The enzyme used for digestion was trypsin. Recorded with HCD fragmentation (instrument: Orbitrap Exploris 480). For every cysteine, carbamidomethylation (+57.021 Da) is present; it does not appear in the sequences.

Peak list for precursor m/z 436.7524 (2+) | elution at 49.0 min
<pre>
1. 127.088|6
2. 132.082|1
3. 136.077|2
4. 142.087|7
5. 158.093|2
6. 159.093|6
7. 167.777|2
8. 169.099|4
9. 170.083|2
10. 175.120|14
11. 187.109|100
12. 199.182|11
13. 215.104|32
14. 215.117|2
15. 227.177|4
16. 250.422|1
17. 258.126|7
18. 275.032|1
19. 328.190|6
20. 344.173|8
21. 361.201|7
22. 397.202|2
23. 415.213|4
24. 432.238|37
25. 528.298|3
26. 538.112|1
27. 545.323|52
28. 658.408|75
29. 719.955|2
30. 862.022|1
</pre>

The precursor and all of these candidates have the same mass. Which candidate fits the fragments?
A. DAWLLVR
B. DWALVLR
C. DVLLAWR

Candidate C. Matched b and y ions by option: 1 for A, 1 for B and 7 for C.

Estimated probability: 0.99
Annotated peaks: 158.093 y1-NH3 | 159.093 W immonium | 175.120 y1 | 187.109 a2 | 199.182 internal LL-CO | 215.104 b2 | 227.177 internal LL | 258.126 internal AW | 328.190 b3 | 344.173 y2-NH3 | 361.201 y2 | 415.213 y3-NH3 | 432.238 y3 | 528.298 y4-NH3 | 545.323 y4 | 658.408 y5